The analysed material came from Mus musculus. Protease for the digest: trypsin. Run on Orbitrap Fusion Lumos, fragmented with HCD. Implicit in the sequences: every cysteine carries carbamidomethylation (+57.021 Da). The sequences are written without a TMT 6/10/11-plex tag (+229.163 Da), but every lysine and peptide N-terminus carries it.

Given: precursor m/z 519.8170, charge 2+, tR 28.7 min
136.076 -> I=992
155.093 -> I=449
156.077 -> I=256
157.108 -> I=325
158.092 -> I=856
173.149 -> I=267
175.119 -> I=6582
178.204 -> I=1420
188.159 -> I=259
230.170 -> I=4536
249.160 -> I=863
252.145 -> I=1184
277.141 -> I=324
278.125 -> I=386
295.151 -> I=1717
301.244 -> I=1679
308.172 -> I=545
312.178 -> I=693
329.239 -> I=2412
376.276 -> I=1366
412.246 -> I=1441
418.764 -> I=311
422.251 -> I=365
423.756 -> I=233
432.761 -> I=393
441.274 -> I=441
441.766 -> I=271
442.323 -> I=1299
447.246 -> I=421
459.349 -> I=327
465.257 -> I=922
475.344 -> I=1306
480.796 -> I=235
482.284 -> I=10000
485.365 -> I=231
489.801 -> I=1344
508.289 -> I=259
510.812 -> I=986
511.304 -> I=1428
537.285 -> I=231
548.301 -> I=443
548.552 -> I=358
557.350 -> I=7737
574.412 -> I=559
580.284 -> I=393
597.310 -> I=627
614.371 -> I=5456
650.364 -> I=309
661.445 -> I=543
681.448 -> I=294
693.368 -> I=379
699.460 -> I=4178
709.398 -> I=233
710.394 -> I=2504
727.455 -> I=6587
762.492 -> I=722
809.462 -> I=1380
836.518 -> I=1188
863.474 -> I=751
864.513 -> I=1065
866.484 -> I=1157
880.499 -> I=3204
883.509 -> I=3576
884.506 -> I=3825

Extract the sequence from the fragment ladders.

Converting the precursor at m/z 519.8170 (2+) to neutral mass gives 1037.619 Da.

y series, reading in from the C-terminus, initial value water plus a proton (19.018):
y1 175.119: +156.101 = R
y2 312.178: +137.059 = H
y4 482.284: +170.106 = a mass that would fit A + V, or G + L/I
y5 597.310: +115.026 = D
y6 710.394: +113.084 = L/I
MH+ exceeds the last y ion by 328.23, corresponding to V with the terminal +229.16

In the b series, reading runs from the N-terminus and begins at a proton (1.007):
b1 329.239: +328.232 = V with the terminal +229.16
b2 442.323: +113.084 = L/I
b3 557.350: +115.027 = D
b4 614.371: +57.021 = G
b5 727.455: +113.084 = L/I
b6 864.513: +137.058 = H
Difference between MH+ less water and the last b ion: 156.10 = R

Matched peptide: VLDGLHR. Calculated mass: 1037.618 Da. These steps cannot tell L from I.

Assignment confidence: 0.99
Assignments:
482.28: y4
557.35: b3
727.46: b5
175.12: y1
614.37: b4
230.17: tag ion
699.46: a5
710.39: y6
329.24: b1
295.15: y2-NH3
301.24: a1
511.30: prec-NH3^2
442.32: b2
836.52: a6
864.51: b6
510.81: prec-H2O^2
465.26: y4-NH3
158.09: y1-NH3
312.18: y2
597.31: y5
308.17: internal-GLH
432.76: b6^2
580.28: y5-NH3
693.37: y6-NH3
157.11: y1-H2O
423.76: b6-H2O^2